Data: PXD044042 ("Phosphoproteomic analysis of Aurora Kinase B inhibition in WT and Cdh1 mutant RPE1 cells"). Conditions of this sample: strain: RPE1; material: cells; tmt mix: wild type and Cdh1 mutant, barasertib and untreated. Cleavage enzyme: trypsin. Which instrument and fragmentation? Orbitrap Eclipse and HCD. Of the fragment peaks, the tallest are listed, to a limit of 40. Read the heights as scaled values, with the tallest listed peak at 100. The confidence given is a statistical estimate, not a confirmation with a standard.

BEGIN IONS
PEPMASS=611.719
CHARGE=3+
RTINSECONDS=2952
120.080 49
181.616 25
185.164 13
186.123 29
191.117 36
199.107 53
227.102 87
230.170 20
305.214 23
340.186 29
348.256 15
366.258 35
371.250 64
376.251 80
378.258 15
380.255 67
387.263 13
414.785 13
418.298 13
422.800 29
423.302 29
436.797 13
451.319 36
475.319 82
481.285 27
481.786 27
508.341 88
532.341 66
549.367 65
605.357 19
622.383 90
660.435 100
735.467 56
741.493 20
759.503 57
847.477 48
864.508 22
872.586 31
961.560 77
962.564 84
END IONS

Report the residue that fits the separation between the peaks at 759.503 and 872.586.
The spacing comes out at 113.083. That corresponds to leucine or isoleucine (L/I), residue mass 113.084.

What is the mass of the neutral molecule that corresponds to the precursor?
It comes to 1832.135 Da, via (m/z − 1.00728) × 3.

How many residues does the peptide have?
12 residues.

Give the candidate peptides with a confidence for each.
AVGK[TMTpro]VIPELNGK[TMTpro] (confident, 99%)

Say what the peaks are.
[(199.107, "internal PE-CO"), (227.102, "internal PE"), (305.214, "cleaved tag"), (340.186, "internal IPE"), (371.250, "b5-H2O++"), (380.255, "b5++"), (436.797, "b6++"), (451.319, "y1"), (481.285, "y6++"), (481.786, "y6++ 13C"), (508.341, "y2"), (605.357, "y3-NH3"), (622.383, "y3"), (660.435, "b4"), (735.467, "y4"), (741.493, "b5-H2O"), (759.503, "b5"), (847.477, "y5-NH3"), (864.508, "y5"), (872.586, "b6"), (961.560, "y6"), (962.564, "y6 13C")]

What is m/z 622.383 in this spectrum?
m/z 622.383 is y3: the last 3 residues (NGK), charge 1+.

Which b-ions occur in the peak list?
b4, b5 and b6.

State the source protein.
Glyceraldehyde-3-phosphate dehydrogenase (GAPDH, P04406), residues 216 to 227.

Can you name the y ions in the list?
y1, y2, y3, y4, y5 and y6.